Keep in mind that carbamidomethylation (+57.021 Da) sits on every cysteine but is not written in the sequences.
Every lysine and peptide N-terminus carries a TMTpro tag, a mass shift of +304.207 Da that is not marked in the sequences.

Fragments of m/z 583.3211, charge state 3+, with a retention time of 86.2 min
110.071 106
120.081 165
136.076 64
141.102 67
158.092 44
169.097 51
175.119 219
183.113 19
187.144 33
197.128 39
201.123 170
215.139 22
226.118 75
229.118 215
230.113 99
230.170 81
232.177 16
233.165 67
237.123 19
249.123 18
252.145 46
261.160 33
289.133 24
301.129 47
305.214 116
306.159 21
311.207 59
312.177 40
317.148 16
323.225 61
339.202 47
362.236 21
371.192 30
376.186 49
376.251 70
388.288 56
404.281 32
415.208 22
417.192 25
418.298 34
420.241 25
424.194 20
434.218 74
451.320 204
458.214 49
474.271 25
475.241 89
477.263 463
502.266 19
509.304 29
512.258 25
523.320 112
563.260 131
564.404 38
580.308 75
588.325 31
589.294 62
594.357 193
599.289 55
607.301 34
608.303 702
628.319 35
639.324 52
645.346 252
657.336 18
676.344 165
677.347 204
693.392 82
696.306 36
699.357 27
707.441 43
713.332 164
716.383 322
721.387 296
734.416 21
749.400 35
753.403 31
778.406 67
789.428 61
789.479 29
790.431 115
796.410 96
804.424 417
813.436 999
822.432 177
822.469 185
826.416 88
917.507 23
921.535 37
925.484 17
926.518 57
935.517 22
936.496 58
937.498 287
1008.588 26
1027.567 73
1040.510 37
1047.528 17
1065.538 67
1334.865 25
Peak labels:
* 175.119 = y1 +R
* 312.177 = y2 +H
* 475.241 = y3 +Y
* 588.325 = y4 +I
* 645.346 = y5 +G
* 716.383 = y6 +A
* 813.436 = y7 +P
* 926.518 = y8 +L
* 1027.567 = y9 +T
* 362.236 = b1 +G
* 477.263 = b2 +D
* 608.303 = b3 +M
* 721.387 = b4 +I
* 822.432 = b5 +T
* 935.517 = b6 +L
* 158.092 = y1-NH3
* 458.214 = y3-NH3
* 628.319 = y5-NH3
* 699.357 = y6-NH3
* 796.410 = y7-NH3
* 804.424 = b5-H2O
* 917.507 = b6-H2O
* 580.308 = a3
* 693.392 = a4
* 141.102 = internal PA-CO
* 169.097 = internal PA
* 187.144 = internal IT-CO
* 197.128 = internal IT-H2O
* 215.139 = internal IT
* 226.118 = internal PAG
* 301.129 = internal YH
* 339.202 = internal LPAG
* 502.266 = internal PAGIY
* 639.324 = internal PAGIYH
* 110.071 = imm. H
* 136.076 = imm. Y
* 305.214 = intact tag
Matches: {"GDMITLPAGIYHR": "near certain"}
Chemical formula: C72[13C]7H127N19[15N]2O21S
Error: +0.2 ppm
Intensity explained: 55%
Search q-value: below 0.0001

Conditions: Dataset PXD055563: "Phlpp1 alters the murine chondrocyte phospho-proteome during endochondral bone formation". The sample under study is from Mus musculus. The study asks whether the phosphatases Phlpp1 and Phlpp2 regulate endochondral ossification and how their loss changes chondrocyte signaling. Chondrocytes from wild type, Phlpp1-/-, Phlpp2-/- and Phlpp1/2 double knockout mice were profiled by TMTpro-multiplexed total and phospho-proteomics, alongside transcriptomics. The protein sample was treated with trypsin for digestion. The mass spectrometer used for acquisition was Orbitrap Fusion Lumos.